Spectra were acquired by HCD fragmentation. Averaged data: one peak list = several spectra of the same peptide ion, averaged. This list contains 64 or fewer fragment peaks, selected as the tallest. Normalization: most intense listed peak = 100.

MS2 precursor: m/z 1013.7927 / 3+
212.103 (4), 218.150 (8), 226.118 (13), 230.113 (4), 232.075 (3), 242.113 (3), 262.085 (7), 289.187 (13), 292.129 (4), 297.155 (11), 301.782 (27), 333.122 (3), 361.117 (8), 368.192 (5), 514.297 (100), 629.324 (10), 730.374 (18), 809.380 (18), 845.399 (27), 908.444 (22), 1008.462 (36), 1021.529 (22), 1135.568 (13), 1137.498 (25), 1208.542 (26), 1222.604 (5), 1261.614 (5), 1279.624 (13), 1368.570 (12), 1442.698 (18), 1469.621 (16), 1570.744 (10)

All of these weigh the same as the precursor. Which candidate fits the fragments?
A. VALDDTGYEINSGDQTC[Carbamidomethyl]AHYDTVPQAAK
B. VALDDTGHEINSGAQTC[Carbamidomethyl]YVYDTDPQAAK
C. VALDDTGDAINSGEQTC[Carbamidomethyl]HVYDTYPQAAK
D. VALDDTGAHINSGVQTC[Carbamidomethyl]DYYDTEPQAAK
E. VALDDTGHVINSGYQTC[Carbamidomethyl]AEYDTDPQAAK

Best fit: E
b and y ions matched to peaks: 3 for A, 8 for B, 3 for C, 3 for D and 19 for E.

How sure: 99%
Annotation: 218.15 y2 +AK, 289.19 y3 +A, 514.30 y5 +PQ, 629.32 y6 +D, 730.37 y7 +T, 845.40 y8 +D, 1008.46 y9 +Y, 1137.50 y10 +E, 1208.54 y11 +A, 1368.57 y12 +C[Carbamidomethyl], 1469.62 y13 +T, 809.38 b8, 908.44 b9 +V, 1021.53 b10 +I, 1135.57 b11 +N, 1222.60 b12 +S, 1279.62 b13 +G, 1442.70 b14 +Y, 1570.74 b15 +Q, 1261.61 b13-H2O, 212.10 internal QT-H2O, 226.12 internal PQ, 230.11 internal QT, 232.08 internal C[Carbamidomethyl]A, 262.09 internal TC[Carbamidomethyl], 292.13 internal YQ, 297.16 internal PQA, 333.12 internal TC[Carbamidomethyl]A, 361.12 internal C[Carbamidomethyl]AE, 368.19 internal PQAA